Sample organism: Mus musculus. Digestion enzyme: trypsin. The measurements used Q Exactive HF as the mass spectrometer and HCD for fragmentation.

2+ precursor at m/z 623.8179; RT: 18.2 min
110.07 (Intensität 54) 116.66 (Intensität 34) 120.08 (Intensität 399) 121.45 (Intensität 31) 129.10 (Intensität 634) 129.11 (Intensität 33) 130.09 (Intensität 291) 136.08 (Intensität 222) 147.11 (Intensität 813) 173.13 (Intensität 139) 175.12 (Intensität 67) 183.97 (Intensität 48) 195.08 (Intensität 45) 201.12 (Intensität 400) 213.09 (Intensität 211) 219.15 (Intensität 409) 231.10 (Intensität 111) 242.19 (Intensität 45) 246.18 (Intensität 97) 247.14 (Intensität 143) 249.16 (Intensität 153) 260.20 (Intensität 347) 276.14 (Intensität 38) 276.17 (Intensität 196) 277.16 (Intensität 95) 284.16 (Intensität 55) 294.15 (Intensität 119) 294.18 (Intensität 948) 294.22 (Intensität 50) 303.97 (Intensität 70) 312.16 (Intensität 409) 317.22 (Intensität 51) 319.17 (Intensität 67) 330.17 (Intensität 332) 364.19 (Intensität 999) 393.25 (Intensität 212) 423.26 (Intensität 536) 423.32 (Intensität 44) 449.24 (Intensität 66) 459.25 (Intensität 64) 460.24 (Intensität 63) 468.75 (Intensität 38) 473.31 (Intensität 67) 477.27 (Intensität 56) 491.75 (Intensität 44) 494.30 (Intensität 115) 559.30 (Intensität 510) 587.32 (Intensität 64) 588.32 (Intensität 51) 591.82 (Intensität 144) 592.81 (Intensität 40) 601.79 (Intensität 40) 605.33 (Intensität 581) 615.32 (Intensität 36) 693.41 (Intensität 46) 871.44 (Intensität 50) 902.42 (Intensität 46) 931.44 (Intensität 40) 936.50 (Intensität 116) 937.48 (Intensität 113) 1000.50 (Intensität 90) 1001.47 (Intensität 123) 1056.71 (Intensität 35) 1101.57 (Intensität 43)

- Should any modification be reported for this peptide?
  Yes. Mods: oxidation on M6.

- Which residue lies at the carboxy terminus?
  Residue: lysine (K).

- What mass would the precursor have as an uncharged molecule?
  1245.621 Da, from (m/z − 1.00728) × 2.

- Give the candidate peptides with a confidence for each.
  - FVENHM[Oxidation]GVAVK, probability 99%

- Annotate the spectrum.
  y1 (147.11), y2 (246.18), y3 (317.22), y5 (473.31), y8 (871.44), y9 (1000.50), b2 (247.14), y1-H2O (129.10), y1-NH3 (130.09), y7-CH4SO (693.41), a2 (219.15), p-CH4SO^2 (591.82), imm. H (110.07), imm. F (120.08)

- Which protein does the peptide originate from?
  Adenylosuccinate synthetase isozyme 1 (Adss1, P28650), residues 432 to 442.

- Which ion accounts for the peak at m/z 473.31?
  m/z 473.31 is labelled y5, which refers to the last 5 residues (GVAVK), charge 1+.